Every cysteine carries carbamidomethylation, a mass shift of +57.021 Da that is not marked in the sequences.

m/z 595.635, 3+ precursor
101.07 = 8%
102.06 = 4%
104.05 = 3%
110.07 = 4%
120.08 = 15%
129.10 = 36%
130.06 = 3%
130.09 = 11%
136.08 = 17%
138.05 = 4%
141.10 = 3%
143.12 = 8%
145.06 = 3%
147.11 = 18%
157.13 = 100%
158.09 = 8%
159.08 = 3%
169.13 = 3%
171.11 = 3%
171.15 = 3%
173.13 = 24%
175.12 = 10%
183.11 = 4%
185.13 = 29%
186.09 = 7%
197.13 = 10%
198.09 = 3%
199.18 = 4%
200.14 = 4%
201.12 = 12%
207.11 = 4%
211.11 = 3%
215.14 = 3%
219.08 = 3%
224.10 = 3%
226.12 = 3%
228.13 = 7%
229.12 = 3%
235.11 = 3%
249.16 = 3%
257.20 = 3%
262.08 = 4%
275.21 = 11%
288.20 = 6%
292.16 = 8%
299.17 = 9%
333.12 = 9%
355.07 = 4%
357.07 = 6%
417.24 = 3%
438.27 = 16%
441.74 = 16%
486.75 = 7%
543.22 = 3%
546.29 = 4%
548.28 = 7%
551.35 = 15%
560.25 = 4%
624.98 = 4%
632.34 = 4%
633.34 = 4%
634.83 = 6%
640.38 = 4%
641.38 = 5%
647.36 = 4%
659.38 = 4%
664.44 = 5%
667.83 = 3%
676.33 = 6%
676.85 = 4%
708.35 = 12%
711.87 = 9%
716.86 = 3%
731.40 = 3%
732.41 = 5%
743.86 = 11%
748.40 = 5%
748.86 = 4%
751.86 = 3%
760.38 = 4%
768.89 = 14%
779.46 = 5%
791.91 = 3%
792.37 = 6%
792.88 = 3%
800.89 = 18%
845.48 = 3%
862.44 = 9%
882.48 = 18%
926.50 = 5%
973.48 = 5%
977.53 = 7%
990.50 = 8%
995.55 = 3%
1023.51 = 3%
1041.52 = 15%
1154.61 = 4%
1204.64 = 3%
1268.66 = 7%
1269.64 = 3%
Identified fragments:
147.11  y1 +K
275.21  y2 +K
438.27  y3 +Y
551.35  y4 +I
664.44  y5 +I
926.50  y7 +M[Oxidation]D
1041.52  y8 +D
1154.61  y9 +L
1268.66  y10 +N
634.83  y10++
708.35  y11++ +M[Oxidation]
743.86  y12++ +A
800.89  y13++ +N
185.13  b2 +AL
299.17  b3 +N
129.10  y1-H2O
130.09  y1-NH3
257.20  y2-H2O
977.53  y8-CH4SO
1023.51  y8-H2O
711.87  y12-CH4SO++
768.89  y13-CH4SO++
792.37  y13-NH3++
157.13  a2
158.09  int(NA-CO)
186.09  int(NA)
200.14  int(LN-CO)
201.12  int(LD-CO)
219.08  int(AM[Oxidation])
228.13  int(LN)
229.12  int(LD)
262.08  int(M[Oxidation]N)
292.16  int(YK)
333.12  int(NAM[Oxidation])
104.05  imm. M
136.08  imm. Y
Top candidate: ALNAM[Oxidation]NLDM[Oxidation]DIIYKK
Match confidence: very high, 99%
Formula: C77H129N19O25S2
Calculated mass: 1783.8848 Da
Backbone bonds with an ion: 12 of 14
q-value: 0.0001
Residues the ladder does not order: A1-L2, M9-D10

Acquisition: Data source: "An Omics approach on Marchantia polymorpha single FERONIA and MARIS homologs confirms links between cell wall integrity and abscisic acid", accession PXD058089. organism=Marchantia polymorpha. Experimental condition: run type: fraction series; material: thallus with rhizoids; pooled conditions: Tak-1, Tak-2, Mpfer-1, Mpmri-1; extract: strong cation exchange fractionation; fraction: SCX fraction 7. Proteolysis was carried out with trypsin. Precursors were fragmented using HCD; instrument: Q Exactive Plus.